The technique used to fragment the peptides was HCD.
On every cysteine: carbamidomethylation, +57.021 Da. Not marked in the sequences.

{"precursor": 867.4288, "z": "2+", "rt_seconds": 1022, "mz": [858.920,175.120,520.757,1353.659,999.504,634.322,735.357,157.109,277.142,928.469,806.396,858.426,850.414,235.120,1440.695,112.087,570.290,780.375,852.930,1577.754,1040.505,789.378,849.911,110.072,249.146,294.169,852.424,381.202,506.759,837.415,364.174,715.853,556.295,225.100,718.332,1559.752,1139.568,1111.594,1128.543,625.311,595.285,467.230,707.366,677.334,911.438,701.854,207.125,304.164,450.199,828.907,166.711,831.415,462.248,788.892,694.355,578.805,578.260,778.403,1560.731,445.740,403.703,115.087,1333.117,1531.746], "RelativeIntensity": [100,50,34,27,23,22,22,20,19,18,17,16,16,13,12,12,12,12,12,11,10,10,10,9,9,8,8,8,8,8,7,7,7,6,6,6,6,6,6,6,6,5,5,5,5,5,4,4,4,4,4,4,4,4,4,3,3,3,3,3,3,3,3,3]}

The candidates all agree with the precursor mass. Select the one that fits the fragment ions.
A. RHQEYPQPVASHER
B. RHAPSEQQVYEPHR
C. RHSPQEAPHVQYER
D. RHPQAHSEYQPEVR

Option C, RHSPQEAPHVQYER. How many b and y ions does each candidate match? 9 for A, 10 for B, 27 for C and 7 for D.

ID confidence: secure
Peak assignments: 858.920 parent-NH3^2, 175.120 y1, 520.757 b9^2, 1353.659 y11, 999.504 y8, 634.322 b11^2, 735.357 b6, 157.109 y1-H2O, 277.142 b2-NH3, 928.469 y7, 806.396 b7, 858.426 parent-H2O^2, 235.120 int. PH, 1440.695 y12, 112.087 imm R-NH3, 570.290 b10^2, 780.375 b13^2, 1577.754 y13, 1040.505 b9, 789.378 y13^2, 110.072 imm H, 294.169 b2, 381.202 b3, 364.174 b3-NH3, 715.853 b12^2, 225.100 int. HS, 718.332 b6-NH3, 1559.752 b13, 1139.568 b10, 1128.543 y9, 625.311 b11-H2O^2, 595.285 y4, 467.230 y3, 707.366 a6, 677.334 y11^2, 911.438 y7-NH3, 207.125 int. PH-CO, 304.164 y2, 450.199 y3-NH3, 831.415 y6, 462.248 int. PHVQ, 694.355 y5, 578.260 y4-NH3, 778.403 a7, 1560.731 y13-NH3, 403.703 b7^2, 1531.746 a13